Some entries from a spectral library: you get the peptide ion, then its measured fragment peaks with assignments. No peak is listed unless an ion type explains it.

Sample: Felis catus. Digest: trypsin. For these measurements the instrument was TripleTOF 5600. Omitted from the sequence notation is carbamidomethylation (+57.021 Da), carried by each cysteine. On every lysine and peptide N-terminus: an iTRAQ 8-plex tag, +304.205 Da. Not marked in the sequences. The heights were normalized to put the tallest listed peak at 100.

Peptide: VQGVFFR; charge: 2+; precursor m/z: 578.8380
158.093 5 y1-NH3
175.119 26 y1
285.156 11 QGV internal
305.162 14 y2-NH3
322.187 4 y2
376.281 5 a1
404.276 31 b1
452.231 10 y3-NH3
504.343 4 a2
532.339 9 b2
569.838 4 precursor-H2O^2
589.356 20 b3
608.315 4 y5-NH3
625.347 20 y5
688.420 14 b4
736.369 15 y6-NH3
753.414 46 y6
835.487 12 b5
1156.672 100 precursor
Probability: 99%

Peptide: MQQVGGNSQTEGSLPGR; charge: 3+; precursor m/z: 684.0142
175.116 25 y1
232.141 19 y2
305.213 25 intact tag
312.166 59 y3-NH3
436.246 75 b1
442.279 29 y4
529.317 21 y5
536.323 13 a2
564.323 58 b2
586.331 94 y6
664.377 27 a3
692.376 100 b3
697.371 20 y7-H2O
715.375 50 y7
791.429 42 b4
798.419 13 y8-H2O
816.406 40 y8
848.469 21 b5
905.464 13 b6
927.458 25 y9-NH3
944.483 20 y9
1088.543 17 b8-H2O
1242.560 16 y13-NH3
1259.600 27 y13
Probability: 99%

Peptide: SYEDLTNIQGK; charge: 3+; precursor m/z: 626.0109
136.076 13 Imm-Y
305.212 14 intact tag
392.241 21 b1
451.314 15 y1
508.333 32 y2
527.315 8 a2
537.291 7 b2-H2O
555.304 5 b2
636.400 20 y3
656.359 4 a3
684.357 7 b3
749.475 6 y4
799.360 100 b4
863.524 6 y5
884.464 5 a5
912.454 18 b5
985.511 5 a6
995.503 20 b6-H2O
1013.499 4 b6
1110.515 4 b7-NH3
1127.539 13 b7
Probability: 99%